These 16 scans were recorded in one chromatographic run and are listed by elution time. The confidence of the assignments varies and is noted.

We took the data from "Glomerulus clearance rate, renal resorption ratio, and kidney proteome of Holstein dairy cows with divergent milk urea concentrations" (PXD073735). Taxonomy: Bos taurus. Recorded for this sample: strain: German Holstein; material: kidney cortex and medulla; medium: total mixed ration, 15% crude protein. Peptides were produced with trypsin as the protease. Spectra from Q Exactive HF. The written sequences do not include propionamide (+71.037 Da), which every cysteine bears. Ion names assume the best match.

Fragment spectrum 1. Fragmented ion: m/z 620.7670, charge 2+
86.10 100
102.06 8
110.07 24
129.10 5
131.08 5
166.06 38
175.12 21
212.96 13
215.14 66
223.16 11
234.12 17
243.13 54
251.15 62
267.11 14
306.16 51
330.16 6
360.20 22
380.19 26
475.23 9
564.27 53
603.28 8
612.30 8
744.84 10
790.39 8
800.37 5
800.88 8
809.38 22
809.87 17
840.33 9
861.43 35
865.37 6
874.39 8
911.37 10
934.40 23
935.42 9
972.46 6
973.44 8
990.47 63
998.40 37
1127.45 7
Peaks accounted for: imm. L/I = 86.10 | a2+ = 215.14 | b2+ = 243.13 | y8+ = 998.40 | y8-CH4SO+ = 934.40 | y3+ = 360.20 | y1+ = 175.12 | y7+ = 911.37 | y4+ = 475.23 | y6+ = 840.33 | imm. E = 102.06 | y9+ = 1127.45 | b3+ = 330.16
Match: IESAW(+31.99)M(+15.99)DGQR
Estimated confidence: 90%
Formula: C50H77N15O20S; Intensity explained: 41%; Bonds covered: 7 of 9; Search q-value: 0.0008; Taxon: Bos taurus; Neutral mass: 1239.519 Da

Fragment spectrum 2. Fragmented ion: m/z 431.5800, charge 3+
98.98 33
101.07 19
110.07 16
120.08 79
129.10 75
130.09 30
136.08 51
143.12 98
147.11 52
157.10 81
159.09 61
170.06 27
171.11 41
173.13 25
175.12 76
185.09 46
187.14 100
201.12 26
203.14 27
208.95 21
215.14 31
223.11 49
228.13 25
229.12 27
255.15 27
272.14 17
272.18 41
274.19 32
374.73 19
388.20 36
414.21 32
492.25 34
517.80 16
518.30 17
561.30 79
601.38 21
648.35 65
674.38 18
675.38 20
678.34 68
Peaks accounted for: a2+ = 143.12 | y1-H2O+ = 129.10 | y1+ = 147.11 | imm. Y = 136.08 | b2+ = 171.11 | y1-NH3+ = 130.09 | y9++ isotope = 518.30 | y9++ = 517.80
Match: GLSPSEAYVLKK with an M+1 precursor
Estimated confidence: 65%
Other possibilities: anything else 35%
Neutral mass: 1291.718 Da (M+1 peak)

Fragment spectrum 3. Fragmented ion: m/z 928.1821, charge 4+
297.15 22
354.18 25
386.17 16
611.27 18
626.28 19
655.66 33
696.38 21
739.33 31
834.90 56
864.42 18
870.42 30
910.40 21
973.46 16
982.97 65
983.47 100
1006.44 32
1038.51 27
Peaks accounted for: y18++ isotope = 983.47 | y18++ = 982.97 | y15++ = 834.90 | y18+++ = 655.66 | b8+ = 739.33 | y16++ = 870.42 | y19-NH3++ = 1038.51 | int. QPQ = 354.18 | int. AQP = 297.15 | y6+ = 696.38 | int. PAAEEQ = 626.28 | b7+ = 611.27 | b4+ = 386.17
Match: EGAQPGAQPGPEPAAEEQPQAPEQFEEAAAHSTPVR with an M+1 precursor
Estimated confidence: 40%
Other possibilities: EGAQPGAQPGPEPAAEEQPQ(+0.98)APEQFEEAAAHSTPVR 10%; EGAQPGAQPGPEPAAEEQ(+0.98)PQAPEQFEEAAAHSTPVR 5%; anything else 45%
The extra dalton could be deamidation or an isotope peak.
Neutral mass: 3708.699 Da (M+1 peak)

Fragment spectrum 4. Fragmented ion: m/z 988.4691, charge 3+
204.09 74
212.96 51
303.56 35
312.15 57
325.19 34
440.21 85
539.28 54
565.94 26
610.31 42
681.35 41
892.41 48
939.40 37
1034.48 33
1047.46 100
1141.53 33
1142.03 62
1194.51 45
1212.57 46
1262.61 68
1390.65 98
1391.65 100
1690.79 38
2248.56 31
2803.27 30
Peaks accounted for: y9+ = 1047.46 | y12+ isotope = 1391.65 | y12+ = 1390.65 | b4+ = 440.21 | y21++ isotope = 1142.03 | b3+ = 312.15 | b5+ = 539.28 | y23++ = 1212.57 | y10+ = 1194.51 | b6+ = 610.31 | b7+ = 681.35 | int. PVQ = 325.19 | y21++ = 1141.53
Match: DPVQVAAPSDHGVGIEPVFPENTENSEK with an M+1 precursor
Estimated confidence: 80%
Other possibilities: anything else 20%
Neutral mass: 2962.385 Da (M+1 peak)

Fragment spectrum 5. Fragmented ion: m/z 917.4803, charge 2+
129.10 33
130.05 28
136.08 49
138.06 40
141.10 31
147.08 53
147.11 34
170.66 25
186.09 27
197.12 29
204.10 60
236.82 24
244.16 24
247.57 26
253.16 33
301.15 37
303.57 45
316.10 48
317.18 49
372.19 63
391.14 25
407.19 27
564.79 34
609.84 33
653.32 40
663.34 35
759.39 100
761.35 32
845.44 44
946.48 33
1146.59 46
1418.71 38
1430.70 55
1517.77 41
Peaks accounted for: b15++ = 759.39 | b3+ = 372.19 | y2+ = 204.10 | y1+ = 147.08 | y3+ = 317.18 | b11+ = 1146.59 | b8+ = 845.44 | b15+ = 1517.77 | b14+ = 1418.71 | int. SNV = 301.15 | b11-H2O++ = 564.79 | b9+ = 946.48 | y1-NH3+ = 130.05
Match: KQDATSTITSIASNVIGQ
Estimated confidence: 90%
Formula: C76H132N22O30; Intensity explained: 47%; Bonds covered: 8 of 17; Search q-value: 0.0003; Taxon: Bos taurus; Neutral mass: 1832.946 Da

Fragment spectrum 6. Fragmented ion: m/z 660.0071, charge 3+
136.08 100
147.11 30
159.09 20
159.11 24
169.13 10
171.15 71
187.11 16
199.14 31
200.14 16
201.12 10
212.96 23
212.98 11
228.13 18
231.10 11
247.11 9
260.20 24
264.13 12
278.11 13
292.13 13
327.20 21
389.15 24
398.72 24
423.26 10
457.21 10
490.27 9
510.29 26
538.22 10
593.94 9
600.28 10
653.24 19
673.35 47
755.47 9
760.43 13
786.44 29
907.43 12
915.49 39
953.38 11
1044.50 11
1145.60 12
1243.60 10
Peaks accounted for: imm. Y = 136.08 | a2+ = 171.15 | y5+ = 673.35 | y7+ = 915.49 | b2+ = 199.14 | y1+ = 147.11 | y6+ = 786.44 | y4+ = 510.29 | y2+ = 260.20 | b3+ = 327.20 | int. VQ = 228.13 | int. VQ-CO = 200.14 | int. YN = 278.11 | int. QY = 292.13 | int. QY-CO = 264.13 | int. TE = 231.10 | b9-NH3+ = 1044.50 | y3+ = 423.26 | b4+ = 490.27
Match: VVQYNINTEELYSYLK with an M+2 precursor
Estimated confidence: 95%
Formula: C91H138N20O29; Intensity explained: 64%; Bonds covered: 10 of 15; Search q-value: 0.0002; Taxon: Bos taurus; Neutral mass: 1976.999 Da (M+2 peak)

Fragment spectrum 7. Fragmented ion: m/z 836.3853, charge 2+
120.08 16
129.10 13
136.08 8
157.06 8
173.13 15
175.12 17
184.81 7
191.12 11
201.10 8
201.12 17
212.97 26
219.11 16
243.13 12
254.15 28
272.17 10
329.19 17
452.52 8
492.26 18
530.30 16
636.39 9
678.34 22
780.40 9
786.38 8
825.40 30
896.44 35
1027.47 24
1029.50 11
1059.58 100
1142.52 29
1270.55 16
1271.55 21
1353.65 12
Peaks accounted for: y7+ = 896.44 | y6+ = 825.40 | y9+ = 1142.52 | b3-H2O+ = 254.15 | y8+ = 1027.47 | y5+ = 678.34 | y10+ isotope = 1271.55 | y4+ = 492.26 | y1+ = 175.12 | int. SL = 201.12 | y3+ = 329.19 | y10+ = 1270.55 | imm. F = 120.08 | int. AF = 219.11 | int. SL-CO = 173.13 | int. LE = 243.13 | int. AF-CO = 191.12 | y2+ = 272.17 | imm. Y = 136.08
Match: ASLEQDMAFWYGPR with an M+1 precursor
Estimated confidence: 98%
Formula: C76H107N19O22S; Intensity explained: 61%; Bonds covered: 10 of 13; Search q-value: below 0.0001; Taxon: Bos taurus; Neutral mass: 1670.756 Da (M+1 peak)

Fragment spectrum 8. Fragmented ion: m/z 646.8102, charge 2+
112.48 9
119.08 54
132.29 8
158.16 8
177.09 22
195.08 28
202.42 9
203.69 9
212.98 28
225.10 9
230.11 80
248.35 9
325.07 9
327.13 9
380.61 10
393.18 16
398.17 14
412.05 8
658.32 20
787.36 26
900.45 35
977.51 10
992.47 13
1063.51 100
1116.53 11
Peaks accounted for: none
Match: unidentified
Neutral mass: 1291.606 Da

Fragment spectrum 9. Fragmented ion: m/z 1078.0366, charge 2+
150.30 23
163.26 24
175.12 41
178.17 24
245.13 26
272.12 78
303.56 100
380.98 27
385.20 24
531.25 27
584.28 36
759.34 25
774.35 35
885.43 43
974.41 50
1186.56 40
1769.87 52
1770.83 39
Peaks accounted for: b3+ = 272.12 | y16+ = 1769.87 | y9+ = 974.41 | y16++ = 885.43 | y1+ = 175.12 | y11+ = 1186.56 | int. PLCQA = 584.28 | y7+ = 774.35 | y5+ = 531.25
Match: DVGLPLCQALVEAQDGSPDR with an M+1 precursor
Estimated confidence: 90%
Formula: C90H148N26O33S; Intensity explained: 56%; Bonds covered: 7 of 19; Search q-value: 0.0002; Neutral mass: 2154.059 Da (M+1 peak)

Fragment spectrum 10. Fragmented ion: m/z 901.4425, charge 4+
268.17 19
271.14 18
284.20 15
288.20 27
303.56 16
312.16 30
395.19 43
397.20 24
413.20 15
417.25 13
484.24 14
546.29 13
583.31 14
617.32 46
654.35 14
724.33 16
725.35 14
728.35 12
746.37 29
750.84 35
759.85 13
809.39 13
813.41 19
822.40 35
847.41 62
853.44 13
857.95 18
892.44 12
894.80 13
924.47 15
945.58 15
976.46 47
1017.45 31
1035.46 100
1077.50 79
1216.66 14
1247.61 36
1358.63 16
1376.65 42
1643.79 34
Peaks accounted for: b10+ = 1035.46 | y9+ = 1077.50 | y7+ = 847.41 | y8+ = 976.46 | y5+ = 617.32 | y12+ = 1376.65 | y11+ = 1247.61 | y15++ = 822.40 | y15+ = 1643.79 | b10-H2O+ = 1017.45 | int. DVP = 312.16 | y6+ = 746.37 | y2+ = 288.20 | int. PAVE = 397.20 | int. PAV = 268.17 | y15-H2O++ = 813.41 | int. AAQ = 271.14 | y12-H2O+ = 1358.63 | int. TDVP = 413.20 | b3+ = 284.20 | int. PVDTAV = 583.31 | y3+ = 417.25 | y4+ = 546.29 | y6-H2O+ = 728.35
Match: GLLSDSM(+15.99)TDVPVDTAVAAQAPAVEGLTETEAEELR with an M+1 precursor
Estimated confidence: 90%
Formula: C151H249N39O60S; Intensity explained: 74%; Bonds covered: 13 of 34; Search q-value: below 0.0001; Taxon: Bos taurus; Neutral mass: 3601.741 Da (M+1 peak)

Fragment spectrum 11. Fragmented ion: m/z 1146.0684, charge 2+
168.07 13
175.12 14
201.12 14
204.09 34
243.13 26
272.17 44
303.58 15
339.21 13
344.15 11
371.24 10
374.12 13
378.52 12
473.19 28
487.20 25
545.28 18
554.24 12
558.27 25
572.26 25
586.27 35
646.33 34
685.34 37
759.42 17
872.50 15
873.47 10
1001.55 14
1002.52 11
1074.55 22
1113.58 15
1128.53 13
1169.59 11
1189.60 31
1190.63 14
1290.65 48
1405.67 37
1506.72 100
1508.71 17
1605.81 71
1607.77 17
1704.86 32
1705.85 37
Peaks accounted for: y13+ = 1506.72 | y14+ = 1605.81 | y11+ = 1290.65 | y2+ = 272.17 | y12+ = 1405.67 | y15+ isotope = 1705.85 | b6+ = 685.34 | b5+ = 586.27 | y5+ = 646.33 | y15+ = 1704.86 | y10+ = 1189.60 | int. EEDV = 473.19 | b2+ = 243.13 | b4+ = 487.20 | a5+ = 558.27 | y4+ = 545.28 | y6+ = 759.42 | y7+ = 872.50 | y8+ = 1001.55 | int. VT = 201.12 | y1+ = 175.12 | int. EED = 374.12 | y3+ = 371.24
Match: IEEDVVVTDTGMELLTCVPR with an M+1 precursor
Estimated confidence: 99%
Formula: C97H164N24O35S2; Intensity explained: 73%; Bonds covered: 16 of 19; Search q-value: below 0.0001; Taxon: Bos taurus; Neutral mass: 2290.122 Da (M+1 peak)

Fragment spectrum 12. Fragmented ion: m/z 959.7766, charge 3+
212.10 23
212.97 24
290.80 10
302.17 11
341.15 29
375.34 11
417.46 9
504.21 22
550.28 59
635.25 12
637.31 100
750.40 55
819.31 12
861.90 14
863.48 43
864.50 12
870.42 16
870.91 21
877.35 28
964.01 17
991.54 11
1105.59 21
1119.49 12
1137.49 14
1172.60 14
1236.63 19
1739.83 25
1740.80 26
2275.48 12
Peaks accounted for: y5+ = 637.31 | y4+ = 550.28 | y6+ = 750.40 | y7+ = 863.48 | b3+ = 341.15 | y14+ = 1739.83 | int. PN = 212.10 | int. PNEY = 504.21 | y9+ = 1105.59 | y10+ = 1236.63 | y14++ = 870.42 | y14-NH3++ = 861.90 | b10+ = 1137.49 | int. PNEYM = 635.25 | b10-H2O+ = 1119.49 | b7-NH3+ = 819.31 | y8+ = 991.54 | int. TSI = 302.17
Match: QN(+0.98)PM(+15.99)ANYTSIPNEYMNQLISPFMR with an M+1 precursor
Estimated confidence: 50%
Other possibilities: QNPM(+15.99)AN(+0.98)YTSIPNEYMNQLISPFMR with an M+1 precursor 25%; Q(+0.98)NPM(+15.99)ANYTSIPNEYMNQLISPFMR with an M+1 precursor 10%
Neutral mass: 2876.308 Da (M+1 peak)

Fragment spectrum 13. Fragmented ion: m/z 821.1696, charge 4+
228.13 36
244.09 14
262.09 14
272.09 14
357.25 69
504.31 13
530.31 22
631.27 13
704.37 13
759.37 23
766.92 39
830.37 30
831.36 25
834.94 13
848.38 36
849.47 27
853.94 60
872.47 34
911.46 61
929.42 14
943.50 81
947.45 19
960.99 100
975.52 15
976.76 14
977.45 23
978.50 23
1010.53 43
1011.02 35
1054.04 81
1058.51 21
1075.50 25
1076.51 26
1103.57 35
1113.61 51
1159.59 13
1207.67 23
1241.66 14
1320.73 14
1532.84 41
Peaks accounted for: y16++ = 960.99 | y18++ = 1054.04 | y3+ = 357.25 | y15++ = 911.46 | y14++ = 853.94 | y17++ = 1010.53 | y13+ = 1532.84 | y13++ = 766.92 | b8+ = 848.38 | int. VQ = 228.13 | y19++ = 1103.57 | b8-H2O+ = 830.37 | y7+ = 849.47 | b10+ = 1075.50 | b8-NH3+ = 831.36 | y10+ = 1207.67 | b9+ = 947.45 | y11+ = 1320.73 | b9-H2O+ = 929.42 | b6-NH3+ = 631.27 | y4+ = 504.31
Match: GLTDNFAEVQVSVVDCPDLTKEPFTFPIK with an M+1 precursor
Estimated confidence: 99%
Formula: C149H230N34O47S; Intensity explained: 63%; Bonds covered: 14 of 28; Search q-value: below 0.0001; Neutral mass: 3280.649 Da (M+1 peak)

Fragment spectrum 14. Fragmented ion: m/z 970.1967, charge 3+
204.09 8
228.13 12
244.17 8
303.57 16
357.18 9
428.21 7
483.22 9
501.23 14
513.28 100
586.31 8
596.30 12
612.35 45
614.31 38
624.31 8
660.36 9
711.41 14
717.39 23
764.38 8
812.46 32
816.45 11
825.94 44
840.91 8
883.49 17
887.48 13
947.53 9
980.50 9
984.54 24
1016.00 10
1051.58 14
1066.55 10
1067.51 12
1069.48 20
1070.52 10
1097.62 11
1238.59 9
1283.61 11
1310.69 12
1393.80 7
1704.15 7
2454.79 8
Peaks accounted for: y16++ = 825.94 | y7+ = 717.39 | y8+ = 816.45 | y6+ = 660.36
Match: AVSVESLLSLSGLPPDVLNQAVGPLTSSR with an M+2 precursor
Estimated confidence: 60%
Other possibilities: anything else 40%
Neutral mass: 2907.568 Da (M+2 peak)

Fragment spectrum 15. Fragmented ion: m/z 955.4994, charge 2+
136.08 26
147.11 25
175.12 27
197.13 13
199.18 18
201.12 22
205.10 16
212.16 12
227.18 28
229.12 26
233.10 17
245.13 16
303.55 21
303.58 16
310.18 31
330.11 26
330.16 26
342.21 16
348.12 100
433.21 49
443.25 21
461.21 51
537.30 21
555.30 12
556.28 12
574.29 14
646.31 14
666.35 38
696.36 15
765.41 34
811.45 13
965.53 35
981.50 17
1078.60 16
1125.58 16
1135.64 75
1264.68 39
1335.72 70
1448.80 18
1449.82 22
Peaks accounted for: b3+ = 348.12 | y10+ = 1135.64 | y12+ = 1335.72 | b4+ = 461.21 | a4+ = 433.21 | y11+ = 1264.68 | y5+ = 666.35 | y8+ = 965.53 | y6+ = 765.41 | y2+ = 310.18 | int. LL = 227.18 | imm. Y = 136.08 | b3-H2O+ = 330.11 | int. DL = 229.12 | int. TDL = 330.16 | y1+ = 147.11 | int. TV = 201.12 | y13+ isotope = 1449.82 | int. TDLL = 443.25 | y4+ = 537.30 | y13+ = 1448.80 | int. LL-CO = 199.18 | b2+ = 233.10 | a2+ = 205.10 | b5+ = 574.29 | b5-H2O+ = 556.28
Match: MTDLLAEGITVVENIYK with an M+1 precursor
Estimated confidence: 99%
Formula: C85H141N19O28S; Intensity explained: 79%; Bonds covered: 12 of 16; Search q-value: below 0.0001; Taxon: Bos taurus; Neutral mass: 1908.984 Da (M+1 peak)

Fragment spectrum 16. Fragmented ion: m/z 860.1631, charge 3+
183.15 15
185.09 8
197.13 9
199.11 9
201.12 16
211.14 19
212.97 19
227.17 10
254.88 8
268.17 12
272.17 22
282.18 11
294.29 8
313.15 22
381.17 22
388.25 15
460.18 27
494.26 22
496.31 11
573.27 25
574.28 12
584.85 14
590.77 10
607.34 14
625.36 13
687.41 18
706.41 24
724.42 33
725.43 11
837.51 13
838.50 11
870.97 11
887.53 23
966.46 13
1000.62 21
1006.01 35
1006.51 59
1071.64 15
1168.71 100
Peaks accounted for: y11+ = 1168.71 | b7+ = 724.42 | int. PSQM(+15.99) = 460.18 | int. PSQM(+15.99)L = 573.27 | b7-H2O+ = 706.41 | y8+ = 887.53 | b4-H2O+ = 381.17 | int. PSQ = 313.15 | b5-H2O+ = 494.26 | y9+ = 1000.62 | int. LP = 211.14 | y6+ = 687.41 | y2-NH3+ = 201.12 | y4+ = 388.25 | int. LP-CO = 183.15 | y10+ = 1071.64 | b6-H2O+ = 607.34 | y11++ = 584.85 | b8+ = 837.51 | b6+ = 625.36 | y16++ = 870.97 | int. LPA = 282.18 | int. PTALL = 496.31 | int. LL = 227.17 | a2+ = 199.11 | int. PS = 185.09
Match: EPTALLVLPSQM(+15.99)LPALSLWLGLAK with an M+1 precursor
Estimated confidence: 85%
Other possibilities: anything else 15%
Formula: C121H201N27O32S; Intensity explained: 70%; Bonds covered: 9 of 23; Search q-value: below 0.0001; Taxon: Bos taurus; Neutral mass: 2577.467 Da (M+1 peak)